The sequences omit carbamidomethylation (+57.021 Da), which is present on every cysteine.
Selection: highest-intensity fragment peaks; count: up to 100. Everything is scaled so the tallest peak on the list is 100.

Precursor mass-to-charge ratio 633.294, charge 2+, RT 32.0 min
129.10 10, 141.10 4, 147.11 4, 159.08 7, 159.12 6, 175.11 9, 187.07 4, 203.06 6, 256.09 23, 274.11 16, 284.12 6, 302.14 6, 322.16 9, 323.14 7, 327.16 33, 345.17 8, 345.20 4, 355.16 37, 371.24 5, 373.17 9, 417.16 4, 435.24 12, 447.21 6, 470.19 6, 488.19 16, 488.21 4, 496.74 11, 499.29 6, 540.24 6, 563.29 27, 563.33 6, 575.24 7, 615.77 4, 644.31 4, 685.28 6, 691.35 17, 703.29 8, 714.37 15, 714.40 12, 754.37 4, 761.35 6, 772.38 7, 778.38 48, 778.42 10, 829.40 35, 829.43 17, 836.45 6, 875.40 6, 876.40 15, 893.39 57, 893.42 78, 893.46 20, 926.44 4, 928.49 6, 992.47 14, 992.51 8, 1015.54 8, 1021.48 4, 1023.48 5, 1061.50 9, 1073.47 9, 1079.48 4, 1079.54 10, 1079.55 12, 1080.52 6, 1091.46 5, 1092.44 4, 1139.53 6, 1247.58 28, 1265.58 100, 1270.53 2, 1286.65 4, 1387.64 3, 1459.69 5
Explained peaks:
mz,ion
322.16,y2 +M[Oxidation]R
435.24,y3 +L
563.29,y4 +Q
691.35,y5 +Q
778.38,y6 +S
893.42,y7 +D
447.21,y7^2
992.47,y8 +V
496.74,y8^2
187.07,b2 +AD
274.11,b3 +S
373.17,b4 +V
488.19,b5 +D
575.24,b6 +S
703.29,b7 +Q
1091.46,b10 +QLM[Oxidation]
761.35,y6-NH3
875.40,y7-H2O
876.40,y7-NH3
928.49,y8-CH4SO
1061.50,y9-H2O
256.09,b3-H2O
355.16,b4-H2O
470.19,b5-H2O
685.28,b7-H2O
926.44,b9-H2O
1073.47,b10-H2O
159.08,a2
1265.58,precursor
203.06,internal DS
417.16,internal DSVD
Possible sequences:
#1 ADSVDSQQLM[Oxidation]R, 0.99
PTMs: oxidation on M10 | Intensity explained: 56% | Bonds covered: 9 of 10 | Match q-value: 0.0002 | Protein: Receptor Mediated Endocytosis family member (D915_004572, A0A2H1CDS8) | Residues: 215-225

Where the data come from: The biological source of the sample is Fasciola hepatica. The study characterises the protein cargo of extracellular vesicles released in vitro by adult Fasciola hepatica and isolated by a gravity flow dialysis method, comparing it with vesicles from differential centrifugation, and tests their immunomodulatory effects on murine dendritic cells. The deposited data are a shotgun proteomics identification of the gravity-flow vesicles. Recorded for this sample: material: extracellular vesicles from excretory-secretory products; time: adult stage, 5 h culture; extract: gravity flow dialysis isolation. Cleaved with trypsin.